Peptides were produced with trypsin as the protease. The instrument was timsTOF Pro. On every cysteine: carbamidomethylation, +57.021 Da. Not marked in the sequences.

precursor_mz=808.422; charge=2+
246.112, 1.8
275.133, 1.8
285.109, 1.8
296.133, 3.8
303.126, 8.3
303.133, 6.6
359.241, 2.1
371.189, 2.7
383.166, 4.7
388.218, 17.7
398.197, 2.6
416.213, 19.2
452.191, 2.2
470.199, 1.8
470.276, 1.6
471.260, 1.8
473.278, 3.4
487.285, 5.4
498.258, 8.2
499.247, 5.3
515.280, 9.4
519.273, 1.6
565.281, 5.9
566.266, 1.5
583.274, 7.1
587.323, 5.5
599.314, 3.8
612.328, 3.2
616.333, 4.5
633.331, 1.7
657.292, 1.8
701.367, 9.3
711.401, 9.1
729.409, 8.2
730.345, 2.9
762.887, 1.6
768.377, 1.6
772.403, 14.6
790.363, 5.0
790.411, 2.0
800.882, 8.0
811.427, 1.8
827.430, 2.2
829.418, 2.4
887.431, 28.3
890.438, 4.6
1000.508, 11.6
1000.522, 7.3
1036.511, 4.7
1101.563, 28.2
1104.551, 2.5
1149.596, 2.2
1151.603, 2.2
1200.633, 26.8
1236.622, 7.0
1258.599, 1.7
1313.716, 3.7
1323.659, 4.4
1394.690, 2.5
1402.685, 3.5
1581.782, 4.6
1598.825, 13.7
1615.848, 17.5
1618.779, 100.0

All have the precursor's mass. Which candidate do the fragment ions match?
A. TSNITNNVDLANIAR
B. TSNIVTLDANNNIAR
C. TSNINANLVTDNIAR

TSNIVTLDANNNIAR (B).

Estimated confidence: firm
Peak assignments:
* 275.133 = a3
* 303.133 = b3
* 359.241 = y3
* 388.218 = a4
* 398.197 = b4-H2O
* 416.213 = b4
* 473.278 = y4
* 487.285 = a5
* 498.258 = b5-NH3
* 515.280 = b5
* 587.323 = y5
* 616.333 = b6
* 701.367 = y6
* 711.401 = b7-H2O
* 729.409 = b7
* 772.403 = y7
* 887.431 = y8
* 1000.522 = y9
* 1101.563 = y10
* 1200.633 = y11
* 1313.716 = y12